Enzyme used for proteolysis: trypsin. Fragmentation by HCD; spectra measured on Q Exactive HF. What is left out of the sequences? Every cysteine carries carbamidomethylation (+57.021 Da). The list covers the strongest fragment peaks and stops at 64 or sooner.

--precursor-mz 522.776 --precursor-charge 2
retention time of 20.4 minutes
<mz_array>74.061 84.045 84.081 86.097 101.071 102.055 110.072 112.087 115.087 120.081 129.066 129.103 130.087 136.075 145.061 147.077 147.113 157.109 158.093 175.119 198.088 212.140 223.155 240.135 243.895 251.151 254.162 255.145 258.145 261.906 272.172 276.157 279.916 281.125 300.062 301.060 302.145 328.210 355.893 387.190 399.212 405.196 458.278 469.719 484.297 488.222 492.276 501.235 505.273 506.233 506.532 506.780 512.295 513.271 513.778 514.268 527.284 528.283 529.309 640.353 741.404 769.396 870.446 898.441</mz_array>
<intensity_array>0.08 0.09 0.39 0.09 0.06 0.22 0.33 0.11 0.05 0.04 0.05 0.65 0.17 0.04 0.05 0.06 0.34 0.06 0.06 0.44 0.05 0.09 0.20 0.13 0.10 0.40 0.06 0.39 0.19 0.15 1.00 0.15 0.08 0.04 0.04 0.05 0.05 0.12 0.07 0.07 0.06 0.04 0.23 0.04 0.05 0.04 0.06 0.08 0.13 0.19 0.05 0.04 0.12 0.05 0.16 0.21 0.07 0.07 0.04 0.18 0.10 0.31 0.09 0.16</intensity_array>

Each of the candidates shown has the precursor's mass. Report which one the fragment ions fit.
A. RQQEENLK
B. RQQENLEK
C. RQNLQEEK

Answer C: RQNLQEEK. Matched b and y ions stand at 2 for A, 4 for B and 8 for C.

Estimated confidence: firm
Peak assignments: imm. E-H2O at 84.045 | imm. K-NH3 at 84.081 | imm. L/I at 86.097 | imm. Q at 101.071 | imm. E at 102.055 | imm. R-NH3 at 112.087 | y1-H2O at 129.103 | y1-NH3 at 130.087 | y1 at 147.113 | y2-H2O at 258.145 | y2 at 276.157 | y3-H2O at 387.190 | b3 at 399.212 | y3 at 405.196 | a4 at 484.297 | b4 at 512.295 | p-NH3++ at 514.268 | b5 at 640.353 | a6 at 741.404 | b6 at 769.396 | a7 at 870.446 | b7 at 898.441